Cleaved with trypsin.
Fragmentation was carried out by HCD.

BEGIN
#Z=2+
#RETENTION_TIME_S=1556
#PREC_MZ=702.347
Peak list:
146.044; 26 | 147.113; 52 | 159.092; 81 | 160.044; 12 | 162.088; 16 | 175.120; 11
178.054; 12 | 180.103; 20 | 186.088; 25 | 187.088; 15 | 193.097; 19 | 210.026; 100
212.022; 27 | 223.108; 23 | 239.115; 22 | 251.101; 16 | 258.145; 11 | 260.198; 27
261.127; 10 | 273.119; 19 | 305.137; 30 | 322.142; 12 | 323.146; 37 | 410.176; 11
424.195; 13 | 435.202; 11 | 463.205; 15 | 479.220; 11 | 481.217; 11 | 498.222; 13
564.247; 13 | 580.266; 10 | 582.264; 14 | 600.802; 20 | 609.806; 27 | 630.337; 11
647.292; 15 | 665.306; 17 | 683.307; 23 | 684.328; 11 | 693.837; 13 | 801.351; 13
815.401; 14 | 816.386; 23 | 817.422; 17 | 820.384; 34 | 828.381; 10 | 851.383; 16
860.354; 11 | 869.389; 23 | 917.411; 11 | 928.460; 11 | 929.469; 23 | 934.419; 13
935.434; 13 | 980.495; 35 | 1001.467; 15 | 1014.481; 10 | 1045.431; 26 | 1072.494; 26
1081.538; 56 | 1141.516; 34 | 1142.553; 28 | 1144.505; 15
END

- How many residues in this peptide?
  Residues: 12.

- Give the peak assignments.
  - y1, 147.113
- b2, 186.088
- y2, 260.198
- b3-18, 305.137
- b3, 323.146
- b4, 424.195
- y10-18^2, 600.802
- y10^2, 609.806
- precursor-17^2, 693.837
- b7, 801.351
- y7, 817.422
- y8, 980.495
- b9, 1045.431
- y9, 1081.538
- b10, 1144.505

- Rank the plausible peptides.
  NAHTYDVEDVLK
Estimated confidence: confident, 99%

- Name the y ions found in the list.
  y1, y2, y7, y8, y9 and y10.

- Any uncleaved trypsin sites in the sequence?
  No missed cleavages.

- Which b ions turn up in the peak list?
  b2, b3, b4, b7, b9 and b10.